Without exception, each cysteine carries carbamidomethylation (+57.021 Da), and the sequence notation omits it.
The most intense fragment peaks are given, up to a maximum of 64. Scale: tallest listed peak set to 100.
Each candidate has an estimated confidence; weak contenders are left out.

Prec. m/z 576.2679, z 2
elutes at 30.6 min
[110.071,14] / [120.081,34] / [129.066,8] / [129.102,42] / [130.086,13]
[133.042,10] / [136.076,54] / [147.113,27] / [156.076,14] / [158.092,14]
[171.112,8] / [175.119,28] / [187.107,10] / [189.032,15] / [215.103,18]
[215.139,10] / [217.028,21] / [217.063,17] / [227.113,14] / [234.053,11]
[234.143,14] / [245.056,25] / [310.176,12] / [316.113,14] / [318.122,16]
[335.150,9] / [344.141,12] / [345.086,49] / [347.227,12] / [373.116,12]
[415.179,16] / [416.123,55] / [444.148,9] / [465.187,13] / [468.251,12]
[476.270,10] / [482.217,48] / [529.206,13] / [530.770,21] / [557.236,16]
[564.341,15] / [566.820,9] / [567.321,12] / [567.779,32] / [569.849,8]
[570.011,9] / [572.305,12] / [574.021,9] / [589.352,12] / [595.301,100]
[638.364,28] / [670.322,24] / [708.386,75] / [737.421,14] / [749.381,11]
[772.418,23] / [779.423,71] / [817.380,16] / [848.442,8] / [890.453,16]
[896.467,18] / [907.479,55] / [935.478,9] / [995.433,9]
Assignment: M[Oxidation]D[Dehydrated]QAIIFCR - highly likely, 90%
Chemical formula: C49H78N14O14S2; Precursor mass error: -4.4 ppm; Intensity explained: 45%; Backbone bonds with an ion: 7 of 8; Protein: ATP-dependent RNA helicase DDX1 (DDX1, Q92499); Taxon: Homo sapiens; Neutral mass: 1150.521 Da; Order not fixed by the main ion series: M1-D2
What each peak is: 120.081 -> immonium F, 133.042 -> immonium C(cam), 158.092 -> y1-NH3, 175.119 -> y1, 217.063 -> a2, 245.056 -> b2, 318.122 -> y2-NH3, 335.150 -> y2, 373.116 -> b3, 444.148 -> b4, 465.187 -> y3-NH3, 482.217 -> y3, 557.236 -> b5, 595.301 -> y4, 670.322 -> b6, 708.386 -> y5, 779.423 -> y6, 817.380 -> b7, 890.453 -> y7-NH3, 907.479 -> y7

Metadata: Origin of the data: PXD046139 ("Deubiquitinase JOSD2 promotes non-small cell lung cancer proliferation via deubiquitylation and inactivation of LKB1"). organism=Homo sapiens. The protein sample was treated with trypsin for digestion. Tandem mass spectra were obtained on Q Exactive Plus by means of HCD fragmentation.